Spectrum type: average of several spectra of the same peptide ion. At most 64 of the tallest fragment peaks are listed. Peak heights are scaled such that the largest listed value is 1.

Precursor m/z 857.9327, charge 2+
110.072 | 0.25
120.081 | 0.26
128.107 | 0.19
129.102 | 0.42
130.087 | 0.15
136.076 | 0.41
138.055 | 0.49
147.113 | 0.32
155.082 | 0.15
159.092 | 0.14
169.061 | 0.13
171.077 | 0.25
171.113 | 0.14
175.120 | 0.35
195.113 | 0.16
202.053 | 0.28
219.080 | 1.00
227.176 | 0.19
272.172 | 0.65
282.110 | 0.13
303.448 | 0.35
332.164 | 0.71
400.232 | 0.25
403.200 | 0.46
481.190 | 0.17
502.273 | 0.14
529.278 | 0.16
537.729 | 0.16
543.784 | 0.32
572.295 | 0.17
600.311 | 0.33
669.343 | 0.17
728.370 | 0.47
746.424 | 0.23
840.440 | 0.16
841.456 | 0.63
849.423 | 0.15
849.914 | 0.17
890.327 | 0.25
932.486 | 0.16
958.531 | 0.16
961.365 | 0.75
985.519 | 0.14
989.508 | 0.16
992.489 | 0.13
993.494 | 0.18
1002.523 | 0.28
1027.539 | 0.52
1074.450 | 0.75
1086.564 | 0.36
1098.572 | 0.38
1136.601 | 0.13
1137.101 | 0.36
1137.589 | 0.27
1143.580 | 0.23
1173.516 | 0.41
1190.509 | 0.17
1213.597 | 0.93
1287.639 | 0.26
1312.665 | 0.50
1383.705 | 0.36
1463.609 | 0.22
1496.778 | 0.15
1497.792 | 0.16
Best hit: AM(ox)IAVDAWLQAEQPR, probability 0.99
Modified residues: oxidation on M2
Elemental formula: C75H119N21O23S
Bonds covered: 13 of 14
Ions assigned:
155.082 b2-CH4SO
159.092 immonium W
171.113 AV internal
175.120 y1
219.080 b2
272.172 y2
332.164 b3
400.232 y3
403.200 b4
502.273 b5
529.278 y4
600.311 y5
728.370 y6
841.456 y7
849.423 precursor-NH3^2
849.914 precursor-NH3^2 M+1
1027.539 y8
1098.572 y9
1213.597 y10
1312.665 y11
1383.705 y12
1496.778 y13
1497.792 y13 M+1

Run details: The sample originates from Escherichia coli. Frag. method: HCD.